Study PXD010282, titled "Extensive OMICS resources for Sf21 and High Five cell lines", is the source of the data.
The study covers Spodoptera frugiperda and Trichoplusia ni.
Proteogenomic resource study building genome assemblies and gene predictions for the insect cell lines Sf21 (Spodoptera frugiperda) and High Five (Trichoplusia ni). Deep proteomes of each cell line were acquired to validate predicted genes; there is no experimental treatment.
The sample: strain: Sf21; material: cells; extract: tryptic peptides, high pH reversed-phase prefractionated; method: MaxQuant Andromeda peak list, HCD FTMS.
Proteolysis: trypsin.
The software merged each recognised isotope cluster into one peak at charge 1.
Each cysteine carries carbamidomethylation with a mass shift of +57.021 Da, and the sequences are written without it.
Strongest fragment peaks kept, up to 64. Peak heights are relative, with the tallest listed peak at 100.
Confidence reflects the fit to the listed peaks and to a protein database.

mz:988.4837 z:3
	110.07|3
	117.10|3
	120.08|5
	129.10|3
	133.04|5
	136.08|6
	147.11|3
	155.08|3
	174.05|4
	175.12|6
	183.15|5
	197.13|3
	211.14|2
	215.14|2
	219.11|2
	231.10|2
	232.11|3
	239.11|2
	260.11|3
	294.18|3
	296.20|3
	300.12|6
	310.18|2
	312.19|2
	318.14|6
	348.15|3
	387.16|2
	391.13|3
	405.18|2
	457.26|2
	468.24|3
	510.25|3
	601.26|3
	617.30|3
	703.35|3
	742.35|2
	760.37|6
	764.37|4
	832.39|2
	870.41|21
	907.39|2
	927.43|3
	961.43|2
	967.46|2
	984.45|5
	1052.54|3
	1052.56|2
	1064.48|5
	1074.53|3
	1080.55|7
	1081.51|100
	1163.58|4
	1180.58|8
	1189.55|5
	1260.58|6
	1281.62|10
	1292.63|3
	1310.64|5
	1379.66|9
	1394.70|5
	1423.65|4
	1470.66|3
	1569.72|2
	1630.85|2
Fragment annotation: y1 +R = 175.12, y5 = 617.30, y6 +F = 764.37, y7 +Y = 927.43, y8 +G = 984.45, y9 +P = 1081.51, y10 +V = 1180.58, y11 +T = 1281.62, y12 +I = 1394.70, b2 +FA = 219.11, b3 +E = 348.15, b7 = 742.35, b8 +Q = 870.41, b9 +P = 967.46, b10 +I = 1080.55, b12 +TE = 1310.64, b13 +C = 1470.66, b14 +V = 1569.72, y9-NH3 = 1064.48, b11-H2O = 1163.58, b12-H2O = 1292.63, a10 = 1052.56, int(PG) = 155.08, int(PI-CO) = 183.15, int(VP) = 197.13, int(PI) = 211.14, int(IT) = 215.14, int(TE) = 231.10, int(CV-CO) = 232.11, int(CV) = 260.11, int(PIT-H2O) = 294.18, int(PIT) = 312.19, int(PGY) = 318.14, int(TEC) = 391.13, int(PITEC) = 601.26, imm H = 110.07, imm F = 120.08, imm C(cam) = 133.04, imm Y = 136.08
Candidate peptides: {"FAEISHGQPITECVITVPGYFNQAER": "99%"}
Modified residues: only the fixed ones
Molecular formula: C132H199N35O41S
Calculated monoisotopic mass: 2962.4283 Da
Precursor mass error: +0.3 ppm
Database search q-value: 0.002
Measured neutral mass: 2962.429 Da
Peptide ends: one end was not made by the enzyme